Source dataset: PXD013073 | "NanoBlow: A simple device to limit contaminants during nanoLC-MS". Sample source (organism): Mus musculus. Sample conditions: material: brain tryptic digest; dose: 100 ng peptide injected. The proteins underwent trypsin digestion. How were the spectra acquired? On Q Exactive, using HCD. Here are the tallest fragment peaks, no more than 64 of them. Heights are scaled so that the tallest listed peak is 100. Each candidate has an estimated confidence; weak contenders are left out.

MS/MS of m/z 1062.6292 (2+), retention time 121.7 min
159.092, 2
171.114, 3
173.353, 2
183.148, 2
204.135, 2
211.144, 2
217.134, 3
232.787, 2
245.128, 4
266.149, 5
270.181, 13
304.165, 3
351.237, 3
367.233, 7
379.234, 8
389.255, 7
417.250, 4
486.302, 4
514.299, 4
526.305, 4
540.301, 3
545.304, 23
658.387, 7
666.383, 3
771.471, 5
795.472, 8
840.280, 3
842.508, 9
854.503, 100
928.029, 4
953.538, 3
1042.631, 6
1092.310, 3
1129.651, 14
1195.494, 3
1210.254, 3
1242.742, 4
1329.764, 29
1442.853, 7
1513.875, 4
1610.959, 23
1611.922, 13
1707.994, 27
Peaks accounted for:
545.304: y5
658.387: y6 +L
771.471: y7 +L
842.508: y8 +A
1042.631: y10 +SI
1129.651: y11 +S
1242.742: y12 +I
1329.764: y13 +S
1442.853: y14 +I
1513.875: y15 +A
1610.959: y16 +P
1707.994: y17 +P
854.503: y17²⁺
928.029: y18²⁺ +F
171.114: b2 +IG
270.181: b3 +V
417.250: b4 +F
514.299: b5 +P
795.472: b8 +PAI
389.255: a4
183.148: int(LP-CO)
211.144: int(LP)
217.134: int(FP-CO)
245.128: int(FP)
266.149: int(PPA)
304.165: int(GVF)
379.234: int(PPAI)
Peptide: IGVFPPAISISSIALLPSSVR
Confidence: confident
Other contenders: n/a
Calculated mass: 2123.2354 Da
Error: +4.0 ppm
Backbone bonds with an ion: 14 of 20
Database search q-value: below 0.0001
Taxon: Mus musculus
Measured neutral mass: 2123.244 Da
Order not fixed by the main ion series: I1-G2, S12-I13, P17-R21